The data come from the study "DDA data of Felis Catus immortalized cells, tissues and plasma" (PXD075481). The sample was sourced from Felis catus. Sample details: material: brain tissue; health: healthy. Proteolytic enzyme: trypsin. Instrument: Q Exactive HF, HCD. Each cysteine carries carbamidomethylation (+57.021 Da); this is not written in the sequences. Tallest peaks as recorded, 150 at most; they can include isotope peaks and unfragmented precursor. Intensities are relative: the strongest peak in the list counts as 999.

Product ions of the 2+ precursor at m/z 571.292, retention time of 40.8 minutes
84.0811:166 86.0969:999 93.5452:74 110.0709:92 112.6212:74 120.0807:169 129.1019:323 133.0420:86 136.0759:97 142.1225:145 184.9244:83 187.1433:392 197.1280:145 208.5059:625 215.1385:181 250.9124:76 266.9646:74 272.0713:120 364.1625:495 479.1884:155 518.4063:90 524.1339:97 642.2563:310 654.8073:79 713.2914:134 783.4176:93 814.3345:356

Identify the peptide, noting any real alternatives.
LTITAYDCGK [very likely]

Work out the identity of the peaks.
  84.08 immonium K-NH3
  86.10 immonium L/I
  129.10 y1-H2O
  133.04 immonium C(cam)
  136.08 immonium Y
  187.14 a2
  197.13 b2-H2O
  215.14 b2
  364.16 y3
  479.19 y4
  642.26 y5
  713.29 y6
  814.33 y7

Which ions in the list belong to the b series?
b2.